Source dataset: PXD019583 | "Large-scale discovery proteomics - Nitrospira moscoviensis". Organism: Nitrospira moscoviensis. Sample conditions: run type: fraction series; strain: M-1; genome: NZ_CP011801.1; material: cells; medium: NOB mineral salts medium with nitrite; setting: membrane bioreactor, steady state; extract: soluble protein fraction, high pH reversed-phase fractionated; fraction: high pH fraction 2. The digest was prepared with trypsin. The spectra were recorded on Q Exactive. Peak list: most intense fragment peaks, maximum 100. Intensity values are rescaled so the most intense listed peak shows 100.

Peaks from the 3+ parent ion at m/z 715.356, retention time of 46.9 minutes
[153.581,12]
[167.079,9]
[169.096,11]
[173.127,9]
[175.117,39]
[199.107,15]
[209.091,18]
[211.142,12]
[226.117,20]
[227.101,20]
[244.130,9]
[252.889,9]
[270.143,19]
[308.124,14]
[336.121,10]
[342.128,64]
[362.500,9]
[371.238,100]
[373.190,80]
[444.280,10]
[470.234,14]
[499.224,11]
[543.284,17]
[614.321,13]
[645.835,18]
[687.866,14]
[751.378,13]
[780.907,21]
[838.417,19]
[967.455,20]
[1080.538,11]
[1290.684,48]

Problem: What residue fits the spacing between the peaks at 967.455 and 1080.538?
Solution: A difference of 113.083 is observed; it matches leucine or isoleucine (L/I), residue mass 113.084.

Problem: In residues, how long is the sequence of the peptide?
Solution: It has 20 residues.

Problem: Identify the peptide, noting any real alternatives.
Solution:
  DKPEDPATPIIESHAGDPVR - confident

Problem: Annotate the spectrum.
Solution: [(371.238, "y_3"), (342.128, "int(PED)"), (1290.684, "y_12"), (175.117, "y_1"), (967.455, "y_9"), (226.117, "b_2-H2O"), (227.101, "b_2-NH3"), (270.143, "int(PAT)"), (838.417, "y_8"), (645.835, "y_12++"), (543.284, "y_5"), (199.107, "int(TP)"), (470.234, "b_4"), (687.866, "y_13-NH3++"), (614.321, "y_6"), (751.378, "y_7"), (211.142, "int(PI)"), (169.096, "int(PA)"), (1080.538, "y_10"), (244.130, "b_2")]

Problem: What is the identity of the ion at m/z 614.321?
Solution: The signal at m/z 614.321 corresponds to y_6, namely the last 6 residues (AGDPVR), charge 1+.